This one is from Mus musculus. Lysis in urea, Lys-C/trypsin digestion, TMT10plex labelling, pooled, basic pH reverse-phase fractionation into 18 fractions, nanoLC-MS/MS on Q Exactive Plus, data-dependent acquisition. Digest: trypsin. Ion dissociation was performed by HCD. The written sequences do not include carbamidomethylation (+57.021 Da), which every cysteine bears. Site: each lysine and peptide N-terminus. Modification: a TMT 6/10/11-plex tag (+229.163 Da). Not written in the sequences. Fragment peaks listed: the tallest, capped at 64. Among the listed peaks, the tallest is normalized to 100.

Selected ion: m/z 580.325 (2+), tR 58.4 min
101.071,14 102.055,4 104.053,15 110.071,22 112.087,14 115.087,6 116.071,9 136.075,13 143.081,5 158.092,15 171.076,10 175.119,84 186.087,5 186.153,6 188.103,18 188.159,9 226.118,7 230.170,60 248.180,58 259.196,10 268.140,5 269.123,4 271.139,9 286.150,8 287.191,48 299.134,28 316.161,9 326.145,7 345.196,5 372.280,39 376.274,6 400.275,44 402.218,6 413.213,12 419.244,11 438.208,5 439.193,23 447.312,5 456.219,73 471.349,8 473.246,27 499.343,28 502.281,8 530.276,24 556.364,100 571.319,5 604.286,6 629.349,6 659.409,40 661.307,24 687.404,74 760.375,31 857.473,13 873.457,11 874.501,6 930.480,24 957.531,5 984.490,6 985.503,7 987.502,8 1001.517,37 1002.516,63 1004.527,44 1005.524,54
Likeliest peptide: GIVGMP(+15.99)GQR (0.99)
Chemical formula: C46[13C]4H87N14[15N]O14S | Theoretical neutral mass: 1158.6382 Da | Cleavages seen: 7 of 8 | Protein match: Collagen alpha-2(V) chain (Col5a2, Q3U962) | Residues: 991-999 | Organism: Mus musculus | Measured neutral mass: 1158.635 Da | Order taken from the database: P6-G7
Annotation:
mz,ion
556.36,b4
175.12,y1
687.40,b5
456.22,y4-NH3
230.17,whole tag
287.19,b1
400.28,b2
659.41,a5
372.28,a2
760.38,y7
299.13,int(P(+15.99)GQ)
499.34,b3
473.25,y4
661.31,y6
104.05,imm(M)
158.09,y1-NH3
112.09,imm(R-NH3)
101.07,imm(Q)
857.47,b7
873.46,y8
259.20,a1
171.08,int(P(+15.99)G)
471.35,a3
286.15,y2-NH3
604.29,y5
143.08,int(P(+15.99)G-CO)
186.09,int(GQ)
571.32,p-H2O++